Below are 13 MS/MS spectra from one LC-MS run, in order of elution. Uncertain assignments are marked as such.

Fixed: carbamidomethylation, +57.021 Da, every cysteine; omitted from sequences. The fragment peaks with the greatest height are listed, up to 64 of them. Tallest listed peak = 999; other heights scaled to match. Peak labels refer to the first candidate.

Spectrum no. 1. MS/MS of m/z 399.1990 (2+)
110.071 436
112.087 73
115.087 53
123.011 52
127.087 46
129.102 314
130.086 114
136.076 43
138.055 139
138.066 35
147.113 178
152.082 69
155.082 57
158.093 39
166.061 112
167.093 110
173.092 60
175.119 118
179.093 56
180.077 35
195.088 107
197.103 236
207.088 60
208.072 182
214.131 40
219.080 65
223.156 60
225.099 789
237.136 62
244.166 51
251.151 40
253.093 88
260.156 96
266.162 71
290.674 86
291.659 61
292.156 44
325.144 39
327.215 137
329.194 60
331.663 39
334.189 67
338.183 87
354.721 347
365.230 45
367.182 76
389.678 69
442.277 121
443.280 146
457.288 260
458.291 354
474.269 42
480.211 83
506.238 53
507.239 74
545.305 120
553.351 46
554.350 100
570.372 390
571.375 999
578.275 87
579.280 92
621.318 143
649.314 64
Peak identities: 175.119: y(1) +R, 474.269: y(4) +EAV, 545.305: y(5) +A, 253.093: b(2) +DH, 158.093: y(1)-NH3, 327.215: y(3)-H2O, 225.099: a(2), 110.071: imm. H, 112.087: imm. R-NH3
Shortlist: {"DHAEAVR": "medium, 75%"}

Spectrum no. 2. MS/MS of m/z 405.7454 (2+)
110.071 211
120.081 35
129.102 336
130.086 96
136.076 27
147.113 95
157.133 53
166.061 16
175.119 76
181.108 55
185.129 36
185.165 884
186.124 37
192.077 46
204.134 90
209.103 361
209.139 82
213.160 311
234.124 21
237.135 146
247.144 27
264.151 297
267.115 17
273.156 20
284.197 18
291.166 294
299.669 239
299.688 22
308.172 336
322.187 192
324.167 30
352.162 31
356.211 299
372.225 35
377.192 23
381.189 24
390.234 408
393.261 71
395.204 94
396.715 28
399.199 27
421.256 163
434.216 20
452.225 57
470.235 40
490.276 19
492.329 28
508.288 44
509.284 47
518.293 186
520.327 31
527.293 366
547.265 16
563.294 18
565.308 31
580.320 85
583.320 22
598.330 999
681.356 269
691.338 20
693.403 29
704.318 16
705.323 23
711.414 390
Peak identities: 147.113: y(1) +K, 204.134: y(2) +G, 291.166: y(3) +S, 390.234: y(4) +V, 527.293: y(5) +H, 264.151: y(5)^2, 598.330: y(6) +A, 299.669: y(6)^2, 711.414: y(7) +L, 356.211: y(7)^2, 213.160: b(2) +VL, 284.197: b(3) +A, 421.256: b(4) +H, 520.327: b(5) +V, 129.102: y(1)-H2O, 130.086: y(1)-NH3, 186.124: y(2)-H2O, 273.156: y(3)-H2O, 372.225: y(4)-H2O, 509.284: y(5)-H2O, 580.320: y(6)-H2O, 693.403: y(7)-H2O, 185.165: a(2), 393.261: a(4), 492.329: a(5), 157.133: internal LA-CO, 181.108: internal AH-CO, 185.129: internal LA, 209.103: internal AH, 209.139: internal HV-CO, 237.135: internal HV, 308.172: internal AHV, 322.187: internal LAH, 324.167: internal HVS, 381.189: internal HVSG, 395.204: internal AHVS, 110.071: imm. H
Shortlist: {"VLAHVSGK": "high, 99%"}
Modified residues: none | Backbone bonds with an ion: 7 of 7

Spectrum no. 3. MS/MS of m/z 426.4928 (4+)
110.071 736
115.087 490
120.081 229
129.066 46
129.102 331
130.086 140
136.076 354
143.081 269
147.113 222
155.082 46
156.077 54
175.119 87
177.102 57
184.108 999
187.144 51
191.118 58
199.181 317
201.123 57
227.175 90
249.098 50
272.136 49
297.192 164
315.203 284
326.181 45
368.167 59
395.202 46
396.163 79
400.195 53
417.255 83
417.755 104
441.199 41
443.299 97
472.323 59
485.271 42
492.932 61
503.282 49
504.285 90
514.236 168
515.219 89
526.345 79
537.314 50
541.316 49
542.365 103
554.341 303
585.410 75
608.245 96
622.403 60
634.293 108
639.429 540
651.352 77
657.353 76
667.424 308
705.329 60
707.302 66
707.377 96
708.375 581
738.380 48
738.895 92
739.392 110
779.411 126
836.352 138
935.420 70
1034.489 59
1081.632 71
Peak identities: 147.113: y(1) +K, 315.203: y(3) +PA, 443.299: y(4) +K, 542.365: y(5) +V, 1081.632: y(10), 541.316: y(10)^2, 738.895: y(14)^2, 492.932: y(14)^3, 227.175: b(2) +IL, 485.271: b(5) +SGN, 129.102: y(1)-H2O, 130.086: y(1)-NH3, 201.123: y(2)-NH3, 297.192: y(3)-H2O, 199.181: a(2), 396.163: internal SGNH, 441.199: internal PDVE, 110.071: imm. H, 739.392: y(14)^2 M+1
Shortlist: {"ILSGNHPDVEVVKPAK": "fairly high, 90%"}
Modified residues: none | Backbone bonds with an ion: 7 of 15

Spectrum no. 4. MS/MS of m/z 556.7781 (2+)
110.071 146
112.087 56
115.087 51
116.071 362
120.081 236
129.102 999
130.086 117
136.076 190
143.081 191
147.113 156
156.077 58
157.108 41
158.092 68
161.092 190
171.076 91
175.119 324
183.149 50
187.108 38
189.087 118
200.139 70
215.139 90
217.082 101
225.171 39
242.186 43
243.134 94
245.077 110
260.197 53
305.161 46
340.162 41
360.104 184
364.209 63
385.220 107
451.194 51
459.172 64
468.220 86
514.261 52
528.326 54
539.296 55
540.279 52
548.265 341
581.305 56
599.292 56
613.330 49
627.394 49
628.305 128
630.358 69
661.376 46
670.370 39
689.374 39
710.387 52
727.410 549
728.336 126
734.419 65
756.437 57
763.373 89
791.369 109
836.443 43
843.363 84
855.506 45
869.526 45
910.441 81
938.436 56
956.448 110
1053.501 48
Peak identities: 175.119: y(1) +R, 599.292: y(4) +NYF, 728.336: y(5) +E, 843.363: y(6) +D, 956.448: y(7) +L, 385.220: b(3) +RLD, 514.261: b(4) +E, 628.305: b(5) +N, 791.369: b(6) +Y, 938.436: b(7) +F, 157.108: y(1)-H2O, 158.092: y(1)-NH3, 305.161: y(2)-NH3, 468.220: y(3)-NH3, 763.373: a(6), 910.441: a(7), 548.265: precursor-NH3^2, 112.087: imm. R-NH3, 120.081: imm. F, 136.076: imm. Y
Shortlist: {"RLDENYFR": "high, 99%"}
Modified residues: none | Backbone bonds with an ion: 7 of 7

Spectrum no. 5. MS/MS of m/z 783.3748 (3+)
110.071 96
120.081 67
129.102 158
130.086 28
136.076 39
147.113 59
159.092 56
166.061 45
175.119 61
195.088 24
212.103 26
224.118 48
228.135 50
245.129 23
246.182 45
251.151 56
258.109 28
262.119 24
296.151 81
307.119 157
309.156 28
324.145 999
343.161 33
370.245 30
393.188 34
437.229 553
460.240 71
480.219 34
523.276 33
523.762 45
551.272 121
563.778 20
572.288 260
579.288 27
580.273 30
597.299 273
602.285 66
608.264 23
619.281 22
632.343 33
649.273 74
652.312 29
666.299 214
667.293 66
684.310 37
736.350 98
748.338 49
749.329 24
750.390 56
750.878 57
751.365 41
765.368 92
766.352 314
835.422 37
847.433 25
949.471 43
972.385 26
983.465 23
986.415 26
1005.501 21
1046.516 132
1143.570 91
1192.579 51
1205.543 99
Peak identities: 175.119: y(1) +R, 736.350: y(6), 835.422: y(7) +V, 949.471: y(8) +N, 1046.516: y(9) +P, 523.762: y(9)^2, 1143.570: y(10) +P, 572.288: y(10)^2, 370.245: b(3) +KQI, 632.343: b(5) +FD, 847.433: b(7) +SQ, 1205.543: b(10) +END, 563.778: y(10)-NH3^2, 120.081: b(2)-H2O^2, 748.338: b(13)-H2O^2, 262.119: internal GFG, 309.156: internal PPN, 110.071: imm. H, 136.076: imm. Y
Shortlist: {"KQIFDSQENDPPNVYGFGHR": "fairly high, 90%"}
Modified residues: none | Backbone bonds with an ion: 9 of 19

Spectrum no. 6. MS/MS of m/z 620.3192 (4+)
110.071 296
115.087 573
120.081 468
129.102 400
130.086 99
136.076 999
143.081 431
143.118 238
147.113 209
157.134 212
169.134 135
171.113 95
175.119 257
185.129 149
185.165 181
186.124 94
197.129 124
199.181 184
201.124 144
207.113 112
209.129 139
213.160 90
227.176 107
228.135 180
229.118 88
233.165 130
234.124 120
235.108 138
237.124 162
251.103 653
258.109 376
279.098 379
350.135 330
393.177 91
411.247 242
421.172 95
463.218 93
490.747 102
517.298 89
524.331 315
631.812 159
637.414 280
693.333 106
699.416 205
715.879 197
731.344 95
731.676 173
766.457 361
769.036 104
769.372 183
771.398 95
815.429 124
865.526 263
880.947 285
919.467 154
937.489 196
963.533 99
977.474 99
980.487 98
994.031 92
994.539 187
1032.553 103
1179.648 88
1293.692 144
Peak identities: 175.119: y(1) +R, 411.247: y(3) +HV, 524.331: y(4) +I, 637.414: y(5) +I, 766.457: y(6) +E, 865.526: y(7) +V, 1179.648: y(10) +NAE, 1293.692: y(11) +N, 715.879: y(12)^2 +H, 815.429: y(14)^2 +AQ, 880.947: y(15)^2 +M, 937.489: y(16)^2 +I, 994.031: y(17)^2 +L, 143.081: b(2) +AA, 258.109: b(3) +D, 421.172: b(4) +Y, 771.398: y(13)-NH3^2, 115.087: a(2), 393.177: a(4), 157.134: internal AL-CO, 185.129: internal AL, 199.181: internal LI-CO, 201.124: internal EV-CO, 207.113: internal YA-CO, 227.176: internal LI, 229.118: internal EV, 235.108: internal YA, 251.103: internal DY-CO, 279.098: internal DY, 350.135: internal ADY, 463.218: internal DYAL, 110.071: imm. H, 136.076: imm. Y, 994.539: y(17)^2 M+1
Shortlist: {"AADYALIMAQHNNAEVEIIHVR": "high, 99%"}
Modified residues: none | Backbone bonds with an ion: 16 of 21

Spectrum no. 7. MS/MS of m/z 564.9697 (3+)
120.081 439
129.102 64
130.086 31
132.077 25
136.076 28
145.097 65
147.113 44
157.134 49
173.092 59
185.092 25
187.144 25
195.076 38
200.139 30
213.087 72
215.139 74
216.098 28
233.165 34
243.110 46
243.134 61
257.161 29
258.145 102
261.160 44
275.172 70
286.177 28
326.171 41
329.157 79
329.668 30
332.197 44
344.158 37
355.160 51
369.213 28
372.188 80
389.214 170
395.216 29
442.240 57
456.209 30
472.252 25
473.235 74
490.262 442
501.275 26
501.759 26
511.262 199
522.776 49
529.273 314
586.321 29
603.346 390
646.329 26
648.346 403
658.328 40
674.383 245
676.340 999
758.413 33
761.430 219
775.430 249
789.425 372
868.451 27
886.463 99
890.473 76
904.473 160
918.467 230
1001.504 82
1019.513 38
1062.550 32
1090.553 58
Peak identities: 147.113: y(1) +K, 275.172: y(2) +Q, 389.214: y(3) +N, 490.262: y(4) +T, 603.346: y(5) +I, 674.383: y(6) +A, 775.430: y(7) +T, 904.473: y(8) +E, 329.157: b(3) +RGD, 442.240: b(4) +L, 529.273: b(5) +S, 676.340: b(6) +F, 789.425: b(7) +L, 395.216: b(7)^2, 918.467: b(8) +E, 1019.513: b(9) +T, 1090.553: b(10) +A, 129.102: y(1)-H2O, 130.086: y(1)-NH3, 257.161: y(2)-H2O, 258.145: y(2)-NH3, 372.188: y(3)-NH3, 472.252: y(4)-H2O, 473.235: y(4)-NH3, 586.321: y(5)-NH3, 886.463: y(8)-H2O, 511.262: b(5)-H2O, 658.328: b(6)-H2O, 329.668: b(6)-H2O^2, 1001.504: b(9)-H2O, 501.275: a(5), 648.346: a(6), 761.430: a(7), 890.473: a(8), 145.097: internal TA-CO, 173.092: internal TA, 187.144: internal IT-CO, 215.139: internal IT, 216.098: internal TN, 233.165: internal FL-CO, 243.110: internal NQ, 243.134: internal LE, 261.160: internal FL, 286.177: internal TAI, 344.158: internal TNQ, 120.081: imm. F
Shortlist: {"RGDLSFLETAITNQK": "high, 99%"}
Modified residues: none | Backbone bonds with an ion: 12 of 14

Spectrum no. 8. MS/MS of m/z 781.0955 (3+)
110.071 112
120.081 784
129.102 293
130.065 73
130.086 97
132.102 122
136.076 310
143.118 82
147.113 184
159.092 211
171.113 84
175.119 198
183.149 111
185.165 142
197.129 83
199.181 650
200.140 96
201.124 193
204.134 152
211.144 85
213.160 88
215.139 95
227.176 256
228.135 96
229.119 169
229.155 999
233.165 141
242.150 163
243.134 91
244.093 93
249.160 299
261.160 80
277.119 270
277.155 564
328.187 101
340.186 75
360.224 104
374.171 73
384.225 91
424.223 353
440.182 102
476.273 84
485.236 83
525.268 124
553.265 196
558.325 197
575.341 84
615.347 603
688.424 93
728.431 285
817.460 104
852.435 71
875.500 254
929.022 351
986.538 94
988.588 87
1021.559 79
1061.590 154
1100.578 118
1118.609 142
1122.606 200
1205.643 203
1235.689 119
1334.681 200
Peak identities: 147.113: y(1) +K, 204.134: y(2) +G, 360.224: y(4) +GV, 558.325: y(6) +PT, 615.347: y(7) +G, 728.431: y(8) +L, 875.500: y(9) +F, 988.588: y(10) +L, 929.022: y(18)^2, 986.538: y(19)^2 +D, 242.150: b(3) +AGL, 485.236: b(5) +QD, 852.435: b(8) +PNR, 129.102: y(1)-H2O, 130.086: y(1)-NH3, 120.081: imm. F
Shortlist: {"AGLQDPNRPLGSFLFLGPTGVGK": "high, 99%"}
Modified residues: none | Backbone bonds with an ion: 12 of 22
Looks chimeric with: LIESGPFEIVDITK, charge 2, m/z 780.93; its peaks: 227.176: b(2), 476.273: y(4), 575.341: y(5), 688.424: y(6), 1061.590: y(9), 1118.609: y(10), 1205.643: y(11), 1334.681: y(12)

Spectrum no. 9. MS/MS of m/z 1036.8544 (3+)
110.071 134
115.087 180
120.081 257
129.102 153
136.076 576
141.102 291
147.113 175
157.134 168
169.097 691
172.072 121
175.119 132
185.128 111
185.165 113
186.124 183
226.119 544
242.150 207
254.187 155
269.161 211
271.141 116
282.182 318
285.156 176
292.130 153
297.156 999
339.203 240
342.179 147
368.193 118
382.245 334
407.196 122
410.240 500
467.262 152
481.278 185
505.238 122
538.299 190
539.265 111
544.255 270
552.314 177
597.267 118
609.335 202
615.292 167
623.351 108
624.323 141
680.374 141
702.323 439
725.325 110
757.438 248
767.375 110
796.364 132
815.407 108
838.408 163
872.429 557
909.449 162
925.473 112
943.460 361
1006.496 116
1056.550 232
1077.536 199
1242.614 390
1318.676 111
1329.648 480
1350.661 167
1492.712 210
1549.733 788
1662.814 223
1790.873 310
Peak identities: 147.113: y(1) +K, 407.196: y(3) +ME, 544.255: y(4) +H, 615.292: y(5) +A, 702.323: y(6) +S, 815.407: y(7) +L, 872.429: y(8) +G, 943.460: y(9) +A, 1056.550: y(10) +L, 1242.614: y(12) +GE, 1329.648: y(13) +S, 1492.712: y(14) +Y, 1549.733: y(15) +G, 1662.814: y(16) +I, 1790.873: y(18) +GA, 226.119: b(3) +GAP, 297.156: b(4) +A, 410.240: b(5) +I, 467.262: b(6) +G, 538.299: b(7) +A, 609.335: b(8) +A, 680.374: b(9) +A, 1318.676: b(15), 129.102: y(1)-H2O, 269.161: a(4), 382.245: a(5), 141.102: internal AP-CO, 157.134: internal AI-CO, 169.097: internal AP, 185.128: internal AI, 242.150: internal AIG, 271.141: internal GAAA, 282.182: internal PAI, 285.156: internal AAAA, 292.130: internal AYG, 339.203: internal PAIG, 481.278: internal PAIGAA, 110.071: imm. H, 136.076: imm. Y
Shortlist: {"GAPAIGAAAAYGYALGAIGYSGELAGLSAHMEK": "high, 99%"}
Modified residues: none | Backbone bonds with an ion: 22 of 32

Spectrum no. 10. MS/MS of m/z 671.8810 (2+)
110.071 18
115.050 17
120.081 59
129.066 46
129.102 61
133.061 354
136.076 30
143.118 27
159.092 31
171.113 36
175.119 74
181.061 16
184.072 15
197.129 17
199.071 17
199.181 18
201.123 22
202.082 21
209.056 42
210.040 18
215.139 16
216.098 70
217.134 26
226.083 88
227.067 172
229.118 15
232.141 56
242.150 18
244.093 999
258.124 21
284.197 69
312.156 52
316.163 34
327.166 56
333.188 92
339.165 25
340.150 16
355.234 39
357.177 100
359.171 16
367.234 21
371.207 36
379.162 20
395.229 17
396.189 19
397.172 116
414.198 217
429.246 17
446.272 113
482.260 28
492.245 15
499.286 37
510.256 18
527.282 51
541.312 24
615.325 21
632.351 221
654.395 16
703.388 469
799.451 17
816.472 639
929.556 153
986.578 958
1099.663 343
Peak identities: 175.119: y(1) +R, 232.141: y(2) +G, 333.188: y(3) +T, 446.272: y(4) +L, 632.351: y(5) +W, 703.388: y(6) +A, 816.472: y(7) +I, 929.556: y(8) +I, 986.578: y(9) +G, 1099.663: y(10) +I, 244.093: b(2) +DQ, 357.177: b(3) +I, 414.198: b(4) +G, 527.282: b(5) +I, 316.163: y(3)-NH3, 429.246: y(4)-NH3, 615.325: y(5)-NH3, 799.451: y(7)-NH3, 226.083: b(2)-H2O, 227.067: b(2)-NH3, 339.165: b(3)-H2O, 340.150: b(3)-NH3, 396.189: b(4)-H2O, 397.172: b(4)-NH3, 510.256: b(5)-NH3, 216.098: a(2), 499.286: a(5), 143.118: internal IG-CO, 171.113: internal IG, 197.129: internal LT-H2O, 215.139: internal LT, 242.150: internal QI, 258.124: internal AW, 284.197: internal IGI, 355.234: internal GIIA, 371.207: internal IAW, 159.092: imm. W
Shortlist: {"DQIGIIAWLTGR": "high, 99%"}
Modified residues: none | Backbone bonds with an ion: 10 of 11

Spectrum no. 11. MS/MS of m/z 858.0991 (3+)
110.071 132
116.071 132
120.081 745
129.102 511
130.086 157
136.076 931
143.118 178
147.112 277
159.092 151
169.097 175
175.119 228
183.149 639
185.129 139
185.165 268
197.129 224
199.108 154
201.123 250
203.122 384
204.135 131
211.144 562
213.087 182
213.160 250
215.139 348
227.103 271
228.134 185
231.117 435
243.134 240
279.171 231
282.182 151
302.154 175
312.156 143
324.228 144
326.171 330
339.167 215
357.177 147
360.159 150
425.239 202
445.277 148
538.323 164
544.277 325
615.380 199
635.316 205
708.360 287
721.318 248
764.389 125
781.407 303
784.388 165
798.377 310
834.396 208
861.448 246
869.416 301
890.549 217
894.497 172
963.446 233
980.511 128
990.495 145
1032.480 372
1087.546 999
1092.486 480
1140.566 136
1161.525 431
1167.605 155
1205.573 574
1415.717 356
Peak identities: 147.112: y(1) +K, 445.277: y(4) +QAV, 615.380: y(6) +GI, 861.448: y(8) +MD, 990.495: y(9) +E, 1087.546: y(10) +P, 544.277: y(10)^2, 243.134: b(2) +EL, 357.177: b(3) +N, 781.407: b(7), 894.497: b(8) +I, 1140.566: b(10) +MD, 129.102: y(1)-H2O, 130.086: y(1)-NH3, 708.360: y(13)-NH3^2, 339.167: b(3)-H2O, 764.389: b(7)-NH3, 215.139: a(2), 326.171: internal PDL, 360.159: internal IMD, 425.239: internal PDLV, 538.323: internal PDLVI
Shortlist: {"ELNPDLVIMDITMPEMDGIQAVK": "high, 99%"}
Modified residues: none | Backbone bonds with an ion: 11 of 22
Looks chimeric with: MVAPIIEELADEMAGK, charge 2, m/z 858.93; its peaks: 204.135: y(2), 231.117: b(2), 302.154: b(3), 721.318: y(7), 963.446: y(9), 1092.486: y(10), 1205.573: y(11), 1415.717: y(13)

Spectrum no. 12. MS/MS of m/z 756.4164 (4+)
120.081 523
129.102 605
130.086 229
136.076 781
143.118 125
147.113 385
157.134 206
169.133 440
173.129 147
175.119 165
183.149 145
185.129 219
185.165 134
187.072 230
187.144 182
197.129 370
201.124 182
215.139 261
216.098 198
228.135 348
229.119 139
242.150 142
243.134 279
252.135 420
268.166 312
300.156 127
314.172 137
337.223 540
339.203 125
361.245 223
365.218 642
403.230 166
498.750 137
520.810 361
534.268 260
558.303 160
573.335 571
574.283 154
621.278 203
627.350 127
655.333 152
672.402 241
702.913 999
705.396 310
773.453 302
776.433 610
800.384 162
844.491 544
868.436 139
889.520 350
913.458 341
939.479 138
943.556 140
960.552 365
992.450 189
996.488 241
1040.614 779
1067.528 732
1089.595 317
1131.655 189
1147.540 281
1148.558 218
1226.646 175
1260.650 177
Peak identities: 147.113: y(1) +K, 403.230: y(4) +NAA, 573.335: y(6) +GI, 672.402: y(7) +V, 773.453: y(8) +T, 844.491: y(9) +A, 943.556: y(10) +V, 1040.614: y(11) +P, 520.810: y(11)^2, 702.913: y(15)^2, 216.098: b(3) +SGA, 800.384: b(9), 913.458: b(10) +L, 1260.650: b(13) +YAI, 129.102: y(1)-H2O, 130.086: y(1)-NH3, 201.124: y(2)-NH3, 242.150: internal GAL, 252.135: internal PPG, 268.166: internal PGI, 300.156: internal LEG, 314.172: internal ALE, 365.218: internal PPGI, 136.076: imm. Y
Shortlist: {"SGALEGVDALYAIVQMPPGIPVATVGINAAK": "fairly high, 90%"}
Modified residues: none | Backbone bonds with an ion: 13 of 30

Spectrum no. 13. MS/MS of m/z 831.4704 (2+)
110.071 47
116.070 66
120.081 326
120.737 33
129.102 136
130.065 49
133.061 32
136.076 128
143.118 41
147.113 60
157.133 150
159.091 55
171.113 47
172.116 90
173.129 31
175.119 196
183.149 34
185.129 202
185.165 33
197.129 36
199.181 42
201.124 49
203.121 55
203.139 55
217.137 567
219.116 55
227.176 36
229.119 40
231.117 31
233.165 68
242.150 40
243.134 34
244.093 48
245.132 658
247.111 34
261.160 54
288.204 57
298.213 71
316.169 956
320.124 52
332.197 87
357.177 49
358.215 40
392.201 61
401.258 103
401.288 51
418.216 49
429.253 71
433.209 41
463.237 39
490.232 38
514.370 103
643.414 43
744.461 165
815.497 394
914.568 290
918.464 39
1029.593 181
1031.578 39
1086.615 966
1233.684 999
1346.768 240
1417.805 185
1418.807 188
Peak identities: 175.119: y(1) +R, 288.204: y(2) +I, 401.288: y(3) +L, 514.370: y(4) +L, 643.414: y(5) +E, 744.461: y(6) +T, 815.497: y(7) +A, 914.568: y(8) +V, 1029.593: y(9) +D, 1086.615: y(10) +G, 1233.684: y(11) +F, 1346.768: y(12) +L, 1417.805: y(13) +A, 245.132: b(2) +ML, 316.169: b(3) +A, 429.253: b(4) +L, 217.137: a(2), 401.258: a(4), 143.118: internal VA-CO, 157.133: internal LA-CO, 171.113: internal VA, 185.129: internal LA, 199.181: internal LL-CO, 227.176: internal LL, 233.165: internal LF-CO, 243.134: internal EL, 261.160: internal LF, 298.213: internal LAL, 320.124: internal FGD, 332.197: internal ALF, 433.209: internal LFGD, 120.081: imm. F, 1418.807: y(13) M+1
Shortlist: {"MLALFGDVATELLIR": "high, 99%"}
Modified residues: none | Backbone bonds with an ion: 13 of 14

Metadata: Protein cleavage by trypsin. The mass spectrometer used was Orbitrap Exploris 480, with HCD as the fragmentation method.